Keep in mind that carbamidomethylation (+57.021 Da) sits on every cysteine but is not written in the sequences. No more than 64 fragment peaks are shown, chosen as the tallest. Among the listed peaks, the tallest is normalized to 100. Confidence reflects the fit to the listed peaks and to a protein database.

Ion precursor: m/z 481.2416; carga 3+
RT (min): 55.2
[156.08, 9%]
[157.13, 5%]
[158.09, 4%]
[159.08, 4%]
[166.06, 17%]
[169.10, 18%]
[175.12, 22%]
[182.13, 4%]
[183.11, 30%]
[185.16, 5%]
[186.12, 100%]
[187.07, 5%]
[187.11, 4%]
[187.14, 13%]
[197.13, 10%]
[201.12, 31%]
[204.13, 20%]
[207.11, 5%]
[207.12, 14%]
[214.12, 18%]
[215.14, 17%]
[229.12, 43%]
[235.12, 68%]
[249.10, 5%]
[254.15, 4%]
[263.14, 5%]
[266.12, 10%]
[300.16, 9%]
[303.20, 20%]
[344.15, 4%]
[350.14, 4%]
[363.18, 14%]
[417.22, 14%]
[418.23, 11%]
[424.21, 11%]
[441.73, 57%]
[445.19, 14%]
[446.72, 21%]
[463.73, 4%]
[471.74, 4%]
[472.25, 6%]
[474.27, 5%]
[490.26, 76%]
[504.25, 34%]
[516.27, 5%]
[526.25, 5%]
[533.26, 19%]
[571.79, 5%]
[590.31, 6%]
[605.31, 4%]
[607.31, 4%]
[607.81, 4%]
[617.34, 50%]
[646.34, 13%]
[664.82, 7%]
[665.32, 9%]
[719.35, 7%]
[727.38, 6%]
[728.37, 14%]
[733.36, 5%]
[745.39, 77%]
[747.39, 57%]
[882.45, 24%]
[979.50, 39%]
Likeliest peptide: LDAYPHQLSGGQR (99%)
Calculated mass: 1440.7110 Da | Mass error: -5.5 ppm | Protein: Oligopeptide/dipeptide uptake family ABC transporter, ATP-binding protein (yejF, Q5LMM9) | Organism: Ruegeria pomeroyi | Neutral mass: 1440.703 Da | Order not shown by the fragments: G10-Q12
Fragment annotation:
mz,ion
745.39,y7
490.26,y9 2+
235.12,PH internal
441.73,y8 2+
617.34,y6
229.12,b2
979.50,y9
504.25,y5
201.12,a2
882.45,y8
175.12,y1
533.26,b10-NH3 2+
363.18,PHQ internal
417.22,y4
728.37,y7-NH3
207.12,PH-CO internal
266.12,HQ internal
665.32,y12 2+ 13C
300.16,b3
664.82,y12 2+
727.38,y7-H2O
571.79,y10 2+
187.07,DA internal
350.14,DAY internal
158.09,y1-NH3
607.81,y11 2+ 13C
159.08,DA-CO internal
607.31,y11 2+
Probably mixed in: NVTIDDVGK, 2+, precursor 480.75. Ions: y2 204.13, b2 214.12, y3 303.20, y4 418.23, y6 646.34, y7 747.39

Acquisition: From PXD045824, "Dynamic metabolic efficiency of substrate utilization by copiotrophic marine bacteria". Species in the dataset: Alteromonas macleodii and Ruegeria pomeroyi DSS-3. Proteins were digested with trypsin. The instrument was Orbitrap Fusion.